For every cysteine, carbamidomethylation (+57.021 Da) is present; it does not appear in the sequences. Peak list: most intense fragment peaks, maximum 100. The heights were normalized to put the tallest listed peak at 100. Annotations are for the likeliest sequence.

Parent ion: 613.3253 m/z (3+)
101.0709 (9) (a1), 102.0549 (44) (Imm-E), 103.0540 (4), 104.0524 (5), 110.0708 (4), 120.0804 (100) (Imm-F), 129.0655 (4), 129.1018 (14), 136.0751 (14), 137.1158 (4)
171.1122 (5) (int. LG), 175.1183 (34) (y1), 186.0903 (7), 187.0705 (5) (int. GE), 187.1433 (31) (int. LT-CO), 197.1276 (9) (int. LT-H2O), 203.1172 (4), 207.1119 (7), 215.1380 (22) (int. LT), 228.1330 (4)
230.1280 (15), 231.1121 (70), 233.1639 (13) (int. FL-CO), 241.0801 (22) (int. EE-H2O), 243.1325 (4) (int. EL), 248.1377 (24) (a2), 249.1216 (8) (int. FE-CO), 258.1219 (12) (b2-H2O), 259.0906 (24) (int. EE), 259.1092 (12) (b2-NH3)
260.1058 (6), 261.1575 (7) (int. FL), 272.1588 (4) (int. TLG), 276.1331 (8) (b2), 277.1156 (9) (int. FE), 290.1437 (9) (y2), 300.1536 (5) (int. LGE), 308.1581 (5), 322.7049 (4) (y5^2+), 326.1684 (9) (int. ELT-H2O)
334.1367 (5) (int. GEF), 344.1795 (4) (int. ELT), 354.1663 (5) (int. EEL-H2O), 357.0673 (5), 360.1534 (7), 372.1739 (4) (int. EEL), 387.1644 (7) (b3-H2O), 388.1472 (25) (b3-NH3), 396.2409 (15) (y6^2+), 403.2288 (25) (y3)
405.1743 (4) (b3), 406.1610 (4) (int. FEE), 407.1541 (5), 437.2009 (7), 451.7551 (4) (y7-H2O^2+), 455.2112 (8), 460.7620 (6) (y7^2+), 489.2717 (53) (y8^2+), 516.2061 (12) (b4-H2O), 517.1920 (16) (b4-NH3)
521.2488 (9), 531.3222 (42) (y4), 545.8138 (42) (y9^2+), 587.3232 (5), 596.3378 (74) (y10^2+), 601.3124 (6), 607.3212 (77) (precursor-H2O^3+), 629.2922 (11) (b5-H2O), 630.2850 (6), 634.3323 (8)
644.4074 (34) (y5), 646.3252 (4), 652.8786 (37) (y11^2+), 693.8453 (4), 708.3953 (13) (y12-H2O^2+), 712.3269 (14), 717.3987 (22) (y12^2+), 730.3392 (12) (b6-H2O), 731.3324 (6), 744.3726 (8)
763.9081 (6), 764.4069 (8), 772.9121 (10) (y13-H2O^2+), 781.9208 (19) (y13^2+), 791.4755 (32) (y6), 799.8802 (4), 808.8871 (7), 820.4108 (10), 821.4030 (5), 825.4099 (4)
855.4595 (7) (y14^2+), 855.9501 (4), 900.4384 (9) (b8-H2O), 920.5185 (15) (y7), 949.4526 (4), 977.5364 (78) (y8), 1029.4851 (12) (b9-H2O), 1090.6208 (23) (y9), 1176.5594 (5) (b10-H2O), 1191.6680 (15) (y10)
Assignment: QFEELTLGEFLKLDR (confident, 99%)
Molecular formula: C84H132N20O26 | Monoisotopic mass: 1836.9622 Da | Share of listed intensity explained: 79% | Bond coverage: 14 of 14 | Protein: Baculoviral IAP repeat-containing protein 5 (BIRC5, O15392) | Species: Homo sapiens | Precursor neutral mass: 1836.954 Da | Order not fixed by the main ion series: none

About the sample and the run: The sample was prepared from Homo sapiens. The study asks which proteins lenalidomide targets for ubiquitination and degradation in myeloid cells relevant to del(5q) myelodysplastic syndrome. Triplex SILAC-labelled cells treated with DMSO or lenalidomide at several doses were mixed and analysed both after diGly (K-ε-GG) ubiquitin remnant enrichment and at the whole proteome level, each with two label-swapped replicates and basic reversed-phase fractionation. The sample: extract: whole proteome; method: triplex SILAC (light/medium/heavy), basic reversed-phase fractionation, Q Exactive; silac mix: light lenalidomide 1 uM, medium lenalidomide 10 uM, heavy DMSO; fraction: 19. Digestion protease: trypsin. Which fragmentation method? HCD.